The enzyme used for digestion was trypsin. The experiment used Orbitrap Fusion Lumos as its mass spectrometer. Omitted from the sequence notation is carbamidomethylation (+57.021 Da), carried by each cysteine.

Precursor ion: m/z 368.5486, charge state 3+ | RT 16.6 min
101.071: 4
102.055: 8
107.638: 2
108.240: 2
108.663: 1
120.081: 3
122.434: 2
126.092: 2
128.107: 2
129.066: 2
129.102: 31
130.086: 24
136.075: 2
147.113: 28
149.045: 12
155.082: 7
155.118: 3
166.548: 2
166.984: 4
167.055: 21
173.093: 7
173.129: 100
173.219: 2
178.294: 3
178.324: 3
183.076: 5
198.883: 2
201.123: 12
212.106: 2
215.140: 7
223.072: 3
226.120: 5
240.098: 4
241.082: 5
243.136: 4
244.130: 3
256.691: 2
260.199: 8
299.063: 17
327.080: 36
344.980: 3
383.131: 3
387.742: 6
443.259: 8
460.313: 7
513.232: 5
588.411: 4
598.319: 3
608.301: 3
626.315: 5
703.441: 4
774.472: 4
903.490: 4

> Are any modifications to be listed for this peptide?
No.

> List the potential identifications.
SLEADKSLLK
Match confidence: confident, 99%

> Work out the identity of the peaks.
a2 173.129 | y1-H2O 129.102 | y1 147.113 | y1-NH3 130.086 | b2 201.123 | y8-H2O 2+ 443.259 | y2 260.199 | imm E 102.055 | int. LE-CO 215.140 | y4 460.313 | y7 2+ 387.742 | b6-H2O 626.315 | y6 703.441 | y7 774.472 | y5 588.411 | int. LE 243.136 | int. DK 244.130

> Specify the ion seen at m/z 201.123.
The signal at m/z 201.123 corresponds to b2, namely the first 2 residues (SL), charge 1+.

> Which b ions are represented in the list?
b2.

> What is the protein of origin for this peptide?
Lamin-B3 (lmnb3.L, P10999), residues 50 to 59 (not unique: other genes encoding it, 2).